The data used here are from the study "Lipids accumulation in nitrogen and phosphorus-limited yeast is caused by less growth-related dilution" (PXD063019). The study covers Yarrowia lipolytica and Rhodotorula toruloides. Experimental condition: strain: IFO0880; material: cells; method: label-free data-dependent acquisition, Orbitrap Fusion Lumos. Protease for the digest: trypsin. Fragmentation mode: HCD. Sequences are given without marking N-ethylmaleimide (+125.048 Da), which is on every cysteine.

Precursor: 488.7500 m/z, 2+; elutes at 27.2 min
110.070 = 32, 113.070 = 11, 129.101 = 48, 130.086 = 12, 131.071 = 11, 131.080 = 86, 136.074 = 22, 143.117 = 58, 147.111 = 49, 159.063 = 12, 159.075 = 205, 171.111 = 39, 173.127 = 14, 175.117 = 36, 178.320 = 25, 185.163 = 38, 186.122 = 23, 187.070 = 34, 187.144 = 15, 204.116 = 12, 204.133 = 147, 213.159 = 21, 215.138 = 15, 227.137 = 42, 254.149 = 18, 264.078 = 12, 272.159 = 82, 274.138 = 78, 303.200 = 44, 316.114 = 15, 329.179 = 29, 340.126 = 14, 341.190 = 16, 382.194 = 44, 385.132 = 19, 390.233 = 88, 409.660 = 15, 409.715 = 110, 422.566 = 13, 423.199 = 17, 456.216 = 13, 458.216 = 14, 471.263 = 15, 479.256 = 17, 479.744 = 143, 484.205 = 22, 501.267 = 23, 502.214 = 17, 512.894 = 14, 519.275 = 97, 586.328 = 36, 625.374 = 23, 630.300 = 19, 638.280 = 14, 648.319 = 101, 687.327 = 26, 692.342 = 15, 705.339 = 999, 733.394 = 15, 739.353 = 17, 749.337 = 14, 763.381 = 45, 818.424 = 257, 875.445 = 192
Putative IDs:
1. TGLGEESVGK (prob. 0.99)
Chemical formula: C40H69N11O17 | Precursor error: -1.9 ppm | Precursor neutral mass: 975.485 Da
Ion assignments:
y1-H2O	129.101
y1-NH3	130.086
a2	131.080
internal GL-CO	143.117
y1	147.111
b2	159.075
internal GL	171.111
y2-H2O	186.122
internal GE	187.070
y2	204.133
b3-H2O	254.149
b3	272.159
y3	303.200
internal GEE	316.114
b4	329.179
y4	390.233
y8 2+	409.715
b5	458.216
p-H2O 2+	479.744
y5-H2O	501.267
y5	519.275
y6-H2O	630.300
y6	648.319
y7-H2O	687.327
y7	705.339
y8	818.424
y9	875.445